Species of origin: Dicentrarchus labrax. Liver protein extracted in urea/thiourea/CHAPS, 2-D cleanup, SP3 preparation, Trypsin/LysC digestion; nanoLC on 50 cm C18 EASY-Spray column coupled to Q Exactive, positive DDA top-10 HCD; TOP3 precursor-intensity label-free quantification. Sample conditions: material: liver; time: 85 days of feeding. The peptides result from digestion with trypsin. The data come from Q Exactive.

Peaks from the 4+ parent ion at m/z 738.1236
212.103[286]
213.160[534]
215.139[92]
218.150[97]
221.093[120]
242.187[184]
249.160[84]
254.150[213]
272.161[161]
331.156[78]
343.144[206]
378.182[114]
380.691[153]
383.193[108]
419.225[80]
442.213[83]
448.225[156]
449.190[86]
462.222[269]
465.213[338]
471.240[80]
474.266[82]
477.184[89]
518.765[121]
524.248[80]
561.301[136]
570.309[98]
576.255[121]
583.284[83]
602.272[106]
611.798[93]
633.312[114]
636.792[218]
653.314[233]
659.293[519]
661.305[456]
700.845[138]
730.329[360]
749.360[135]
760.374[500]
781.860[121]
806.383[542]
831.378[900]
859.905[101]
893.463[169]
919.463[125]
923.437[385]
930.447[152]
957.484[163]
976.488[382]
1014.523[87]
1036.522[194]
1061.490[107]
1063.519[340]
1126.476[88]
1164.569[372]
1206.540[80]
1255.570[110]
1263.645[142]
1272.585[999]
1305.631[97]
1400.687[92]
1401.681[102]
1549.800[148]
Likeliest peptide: ALSDHHVYLEGTLLKPNMVTAGHSC[Carbamidomethyl]AK
How sure: confident, 99%
Formula: C128H205N37O39S2
Backbone bonds with an ion: 19 of 26
Organism: Dicentrarchus labrax
Precursor neutral mass: 2948.465 Da
Order taken from the database: A1-S3, D4-H5, T12-L14, P16-N17, A26-K27
Identified fragments: 212.103 is int(PN); 215.139 is int(TL); 218.150 is y2; 242.187 is int(LK); 254.150 is b3-H2O; 272.161 is b3; 331.156 is b6^2+; 343.144 is int(PNM); 378.182 is y3; 380.691 is b7^2+; 442.213 is int(PNMV); 462.222 is b8^2+; 465.213 is y4; 471.240 is int(KPNM); 477.184 is int(SDHH); 518.765 is b9^2+; 524.248 is b5; 583.284 is b10^2+; 602.272 is y5; 611.798 is b11^2+; 633.312 is a6; 636.792 is y12^2+; 653.314 is b12-H2O^2+; 659.293 is y6; 661.305 is b6; 700.845 is y13^2+; 730.329 is y7; 760.374 is b7; 831.378 is y8; 923.437 is b8; 930.447 is y9; 957.484 is y18^2+; 1036.522 is b9; 1061.490 is y10; 1272.585 is y12; 1305.631 is b12-H2O; 1400.687 is y13; 1401.681 is y13 13C; 1549.800 is b14